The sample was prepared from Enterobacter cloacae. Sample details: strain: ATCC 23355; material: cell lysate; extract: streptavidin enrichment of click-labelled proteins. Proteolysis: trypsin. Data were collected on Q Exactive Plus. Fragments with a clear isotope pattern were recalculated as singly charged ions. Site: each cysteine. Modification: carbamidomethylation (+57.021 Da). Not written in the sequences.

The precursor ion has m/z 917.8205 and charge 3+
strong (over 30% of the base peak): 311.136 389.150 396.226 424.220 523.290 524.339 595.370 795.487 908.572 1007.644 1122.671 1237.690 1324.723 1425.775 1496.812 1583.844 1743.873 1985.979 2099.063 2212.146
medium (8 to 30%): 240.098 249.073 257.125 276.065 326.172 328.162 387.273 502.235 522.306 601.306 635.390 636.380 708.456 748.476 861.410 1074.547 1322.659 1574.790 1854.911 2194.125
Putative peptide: QQALVLINQCSATSDDVISLAHLVR
Probability correct: 99%
Lower-ranked matches: none close
Molecular formula: C117H199N35O39S; Theoretical neutral mass: 2750.4385 Da; Error: +0.4 ppm; Intensity explained: 78%; Bonds covered: 18 of 24; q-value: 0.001; Organism: Enterobacter cloacae; Observed mass: 2750.440 Da
Peak labels: 240.098 -> b2-NH3 | 257.125 -> b2 | 311.136 -> b3-NH3 | 328.162 -> b3 | 387.273 -> y3 | 424.220 -> b4-NH3 | 522.306 -> b5-H2O | 523.290 -> b5-NH3 | 595.370 -> y5 | 635.390 -> b6-H2O | 636.380 -> b6-NH3 | 708.456 -> y6 | 748.476 -> b7-H2O | 795.487 -> y7 | 908.572 -> y8 | 1007.644 -> y9 | 1122.671 -> y10 | 1237.690 -> y11 | 1324.723 -> y12 | 1425.775 -> y13 | 1496.812 -> y14 | 1583.844 -> y15 | 1743.873 -> y16 | 1854.911 -> y17-NH3 | 1985.979 -> y18 | 2099.063 -> y19 | 2194.125 -> y20-H2O | 2212.146 -> y20